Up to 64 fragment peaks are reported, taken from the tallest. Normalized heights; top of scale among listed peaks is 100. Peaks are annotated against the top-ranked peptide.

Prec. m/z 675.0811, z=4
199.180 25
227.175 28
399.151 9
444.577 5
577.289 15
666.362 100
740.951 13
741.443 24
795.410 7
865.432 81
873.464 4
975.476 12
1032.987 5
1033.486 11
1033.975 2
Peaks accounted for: y11++ (666.362) | y11+++ (444.577) | y15++ (865.432) | y15+++ (577.289) | y17++ (975.476) | y18++ (1032.987) | b2 (227.175) | a2 (199.180) | int PGED (399.151) | y18++ 13C (1033.486)
What it could be: {"ILMAGFDGYPGEDPRNADTNKLFR": 0.60, "other": 0.40}

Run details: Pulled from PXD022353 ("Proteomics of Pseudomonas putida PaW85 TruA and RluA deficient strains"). Species: Pseudomonas putida KT2440. The protease here was trypsin. Which instrument? LTQ Orbitrap XL.